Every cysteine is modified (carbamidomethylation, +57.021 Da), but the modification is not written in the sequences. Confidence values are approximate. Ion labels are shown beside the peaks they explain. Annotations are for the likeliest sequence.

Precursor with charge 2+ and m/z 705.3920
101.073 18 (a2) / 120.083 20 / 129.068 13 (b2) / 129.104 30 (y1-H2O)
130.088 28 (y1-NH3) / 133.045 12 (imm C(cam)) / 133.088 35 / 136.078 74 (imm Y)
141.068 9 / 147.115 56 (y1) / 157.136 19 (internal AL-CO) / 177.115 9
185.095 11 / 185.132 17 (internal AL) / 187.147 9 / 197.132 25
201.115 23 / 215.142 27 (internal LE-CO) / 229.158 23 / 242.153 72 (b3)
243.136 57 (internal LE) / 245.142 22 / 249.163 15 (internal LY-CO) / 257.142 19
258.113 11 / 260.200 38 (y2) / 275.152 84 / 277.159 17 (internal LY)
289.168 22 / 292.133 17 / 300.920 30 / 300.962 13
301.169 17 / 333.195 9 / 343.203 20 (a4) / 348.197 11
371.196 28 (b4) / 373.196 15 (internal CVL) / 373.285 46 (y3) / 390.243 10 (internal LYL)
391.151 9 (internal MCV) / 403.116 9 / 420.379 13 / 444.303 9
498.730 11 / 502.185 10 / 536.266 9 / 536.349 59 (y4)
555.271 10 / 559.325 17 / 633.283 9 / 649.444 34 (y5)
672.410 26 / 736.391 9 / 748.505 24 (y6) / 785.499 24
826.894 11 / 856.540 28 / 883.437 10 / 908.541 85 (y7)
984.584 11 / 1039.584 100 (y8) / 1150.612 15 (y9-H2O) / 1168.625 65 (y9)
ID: GALEMCVLYLLK
Est. probability: 99%
Modified residues: only the fixed ones | Error: +16.7 ppm | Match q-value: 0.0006 | Neutral mass: 1408.769 Da

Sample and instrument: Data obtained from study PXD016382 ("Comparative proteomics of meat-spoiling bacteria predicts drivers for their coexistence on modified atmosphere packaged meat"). Recorded for this sample: material: bacterial cells; medium: meat simulation medium; time: exponential growth phase. Proteins were cut into peptides with trypsin. Spectra were recorded on Q Exactive HF-X using HCD fragmentation.